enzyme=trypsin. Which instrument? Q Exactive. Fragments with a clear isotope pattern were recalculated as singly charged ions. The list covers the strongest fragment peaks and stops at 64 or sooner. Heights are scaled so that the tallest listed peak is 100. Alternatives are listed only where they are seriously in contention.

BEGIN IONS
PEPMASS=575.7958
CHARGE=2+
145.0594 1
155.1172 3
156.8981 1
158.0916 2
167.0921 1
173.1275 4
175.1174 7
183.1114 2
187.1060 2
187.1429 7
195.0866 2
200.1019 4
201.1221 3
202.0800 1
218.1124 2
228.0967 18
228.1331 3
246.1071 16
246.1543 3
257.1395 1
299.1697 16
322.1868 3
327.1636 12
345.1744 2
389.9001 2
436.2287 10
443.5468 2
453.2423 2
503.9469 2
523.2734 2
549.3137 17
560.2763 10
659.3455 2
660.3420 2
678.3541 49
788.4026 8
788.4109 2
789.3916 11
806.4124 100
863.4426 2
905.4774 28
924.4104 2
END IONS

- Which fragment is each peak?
  145.0594 -> b2, 158.0916 -> y1-NH3, 173.1275 -> internal TV-CO, 175.1174 -> y1, 183.1114 -> internal TV-H2O, 201.1221 -> internal TV, 218.1124 -> a3, 228.0967 -> b3-H2O, 228.1331 -> internal VQ, 246.1071 -> b3, 322.1868 -> y2, 327.1636 -> b4-H2O, 345.1744 -> b4, 436.2287 -> y3, 453.2423 -> y7++, 523.2734 -> y9-H2O++, 549.3137 -> y4, 660.3420 -> y5-H2O, 678.3541 -> y5, 788.4026 -> y6-H2O, 789.3916 -> y6-NH3, 806.4124 -> y6, 905.4774 -> y7

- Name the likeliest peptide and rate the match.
  SGTVQELNFR [0.99]

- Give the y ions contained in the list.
  y1, y2, y3, y4, y5, y6 and y7.

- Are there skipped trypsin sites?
  Missed cleavages: none.